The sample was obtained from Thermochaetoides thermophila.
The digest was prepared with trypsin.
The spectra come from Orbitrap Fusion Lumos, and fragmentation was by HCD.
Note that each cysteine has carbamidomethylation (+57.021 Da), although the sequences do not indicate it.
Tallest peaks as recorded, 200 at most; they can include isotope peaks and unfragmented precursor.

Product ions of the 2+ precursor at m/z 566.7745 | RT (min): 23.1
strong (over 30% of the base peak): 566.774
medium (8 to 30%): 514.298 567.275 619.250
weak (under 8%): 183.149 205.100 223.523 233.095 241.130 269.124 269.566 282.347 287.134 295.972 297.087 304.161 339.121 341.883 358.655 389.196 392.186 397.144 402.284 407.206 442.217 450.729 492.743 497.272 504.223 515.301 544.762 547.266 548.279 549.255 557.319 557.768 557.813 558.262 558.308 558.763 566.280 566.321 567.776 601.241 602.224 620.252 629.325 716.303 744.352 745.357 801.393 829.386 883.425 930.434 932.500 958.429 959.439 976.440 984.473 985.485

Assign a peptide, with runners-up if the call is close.
MTRDDPIER
Estimated confidence: 99%

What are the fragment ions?
205.100: a2
233.095: b2
287.134: y2-17
304.161: y2
358.655: b6^2+
389.196: b3
442.217: y7-17^2+
450.729: y7^2+
492.743: y8-17^2+
497.272: y4-17
504.223: b4
514.298: y4
515.301: y4 M+1
557.768: precursor-18^2+
558.262: precursor-17^2+
558.763: precursor-17^2+ M+1
566.774: precursor^2+
567.275: precursor^2+ M+1
567.776: precursor^2+ M+2
601.241: b5-18
602.224: b5-17
619.250: b5
620.252: b5 M+1
629.325: y5
716.303: b6
744.352: y6
745.357: y6 M+1
801.393: a7
829.386: b7
883.425: y7-17
930.434: a8
958.429: b8
959.439: b8 M+1
984.473: y8-17
985.485: y8-17 M+1